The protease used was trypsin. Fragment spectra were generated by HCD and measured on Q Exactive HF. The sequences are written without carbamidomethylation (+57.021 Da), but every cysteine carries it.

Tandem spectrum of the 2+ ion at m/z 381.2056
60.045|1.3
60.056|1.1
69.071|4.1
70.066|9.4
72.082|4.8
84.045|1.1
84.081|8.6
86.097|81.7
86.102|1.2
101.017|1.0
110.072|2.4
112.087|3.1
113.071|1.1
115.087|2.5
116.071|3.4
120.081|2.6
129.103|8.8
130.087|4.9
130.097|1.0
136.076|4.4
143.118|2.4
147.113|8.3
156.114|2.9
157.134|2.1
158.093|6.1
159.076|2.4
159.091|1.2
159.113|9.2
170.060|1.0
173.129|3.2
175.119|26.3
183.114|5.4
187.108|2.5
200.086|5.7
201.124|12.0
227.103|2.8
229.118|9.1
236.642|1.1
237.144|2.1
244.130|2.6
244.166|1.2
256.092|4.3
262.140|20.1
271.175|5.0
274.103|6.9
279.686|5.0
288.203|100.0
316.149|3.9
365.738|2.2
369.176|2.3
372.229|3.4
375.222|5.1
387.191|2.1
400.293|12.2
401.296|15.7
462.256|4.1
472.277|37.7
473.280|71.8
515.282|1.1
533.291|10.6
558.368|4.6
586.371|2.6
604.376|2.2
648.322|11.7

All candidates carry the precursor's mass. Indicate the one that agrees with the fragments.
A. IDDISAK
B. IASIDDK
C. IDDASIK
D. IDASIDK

D
Matched b and y ions stand at 4 for A, 3 for B, 4 for C and 8 for D.

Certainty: 99%
Peak assignments:
immonium L/I: 86.097
y2: 262.140
a2: 201.124
y6: 648.322
y5: 533.291
b2: 229.118
y1-H2O: 129.103
immonium K-NH3: 84.081
y1: 147.113
int DAS: 274.103
y3: 375.222
y1-NH3: 130.087
int DAS-H2O: 256.092
y4: 462.256
y6-NH3^2: 316.149
y2-H2O: 244.130
b4-H2O: 369.176
b4: 387.191
immonium S: 60.045
y5-H2O: 515.282